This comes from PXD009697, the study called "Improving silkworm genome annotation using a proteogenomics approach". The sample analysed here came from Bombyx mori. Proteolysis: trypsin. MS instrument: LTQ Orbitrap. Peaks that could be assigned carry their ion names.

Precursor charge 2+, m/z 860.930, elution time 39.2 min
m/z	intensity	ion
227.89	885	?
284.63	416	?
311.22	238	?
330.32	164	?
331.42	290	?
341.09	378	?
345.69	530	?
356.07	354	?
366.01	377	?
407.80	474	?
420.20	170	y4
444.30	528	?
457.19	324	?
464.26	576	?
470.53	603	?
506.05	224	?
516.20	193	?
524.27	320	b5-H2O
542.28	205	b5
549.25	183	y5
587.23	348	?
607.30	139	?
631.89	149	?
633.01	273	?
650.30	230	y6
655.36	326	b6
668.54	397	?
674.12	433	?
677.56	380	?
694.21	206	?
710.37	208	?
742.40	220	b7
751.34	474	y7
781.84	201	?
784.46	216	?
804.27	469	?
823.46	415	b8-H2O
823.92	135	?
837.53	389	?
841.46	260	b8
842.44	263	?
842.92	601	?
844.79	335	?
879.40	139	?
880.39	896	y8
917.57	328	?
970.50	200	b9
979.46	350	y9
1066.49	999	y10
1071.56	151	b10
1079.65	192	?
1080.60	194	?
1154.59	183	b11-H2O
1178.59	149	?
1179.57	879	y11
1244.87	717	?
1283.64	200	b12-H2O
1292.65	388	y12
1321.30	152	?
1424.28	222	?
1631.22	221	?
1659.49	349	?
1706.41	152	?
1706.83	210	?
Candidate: Q[Deamidated]ADIILSVETTESN[Deamidated]AK
Confidence: fairly high, 90%
Calculated mass: 1719.8414 Da
Bond coverage: 9 of 15
Precursor neutral mass: 1719.845 Da
Order not fixed by the main ion series: Q1-I4, S13-K16